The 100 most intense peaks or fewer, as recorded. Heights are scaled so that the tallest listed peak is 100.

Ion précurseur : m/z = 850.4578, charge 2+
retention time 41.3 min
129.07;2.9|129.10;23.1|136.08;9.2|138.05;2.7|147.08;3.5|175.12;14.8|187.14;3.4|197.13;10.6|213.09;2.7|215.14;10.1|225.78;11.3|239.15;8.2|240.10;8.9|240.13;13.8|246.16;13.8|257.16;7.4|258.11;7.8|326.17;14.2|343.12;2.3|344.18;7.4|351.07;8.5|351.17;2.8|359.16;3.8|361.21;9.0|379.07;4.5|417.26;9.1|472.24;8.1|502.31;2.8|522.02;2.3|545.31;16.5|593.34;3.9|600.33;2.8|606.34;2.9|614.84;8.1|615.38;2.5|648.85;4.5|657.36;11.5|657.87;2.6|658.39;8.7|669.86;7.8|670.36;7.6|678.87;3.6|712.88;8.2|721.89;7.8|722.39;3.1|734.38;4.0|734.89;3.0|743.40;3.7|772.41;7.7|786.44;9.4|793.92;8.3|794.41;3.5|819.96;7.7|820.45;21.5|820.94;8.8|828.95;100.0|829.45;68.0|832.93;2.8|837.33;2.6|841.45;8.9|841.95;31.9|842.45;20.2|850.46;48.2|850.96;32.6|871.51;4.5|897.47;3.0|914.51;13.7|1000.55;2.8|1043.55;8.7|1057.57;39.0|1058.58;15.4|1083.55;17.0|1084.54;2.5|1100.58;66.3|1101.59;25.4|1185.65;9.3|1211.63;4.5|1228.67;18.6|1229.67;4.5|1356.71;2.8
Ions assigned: 175.12 -> y1, 246.16 -> y2, 417.26 -> y3, 545.31 -> y4, 658.39 -> y5, 914.51 -> y7, 1043.55 -> y8, 1100.58 -> y9, 1228.67 -> y10, 614.84 -> y10^2+, 1356.71 -> y11, 678.87 -> y11^2+, 743.40 -> y12^2+, 793.92 -> y13^2+, 215.14 -> b2, 344.18 -> b3, 472.24 -> b4, 600.33 -> b5, 657.36 -> b6, 897.47 -> y7-NH3, 1083.55 -> y9-NH3, 1211.63 -> y10-NH3, 606.34 -> y10-NH3^2+, 669.86 -> y11-H2O^2+, 734.38 -> y12-H2O^2+, 197.13 -> b2-H2O, 326.17 -> b3-H2O, 187.14 -> a2, 841.45 -> parent-H2O^2+, 841.95 -> parent-NH3^2+, 850.46 -> parent^2+, 240.10 -> EQ-H2O internal, 257.16 -> QK internal, 258.11 -> EQ internal, 359.16 -> TEQ internal, 794.41 -> y13^2+ iso1, 842.45 -> parent-NH3^2+ iso1, 850.96 -> parent^2+ iso1, 1101.59 -> y9 iso1, 1229.67 -> y10 iso1
Plausible peptides:
1) LTEQKGEQQIQK[+43.0058]AR	high
Modified residues: carbamylation on K12
Matched intensity: 53%
Organism: Homo sapiens
Residues the ladder does not order: none

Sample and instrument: The sample was prepared from Homo sapiens. The sample: strain: SH-SY5Y; material: cells; genotype: stably expressing Tau minigene; treatment: Tau minigene pre-mRNA probe pull-down; extract: RNA antisense purification after UV crosslinking. Proteins were cut into peptides with trypsin. The mass spectrometer used was Q Exactive HF, with HCD as the fragmentation method.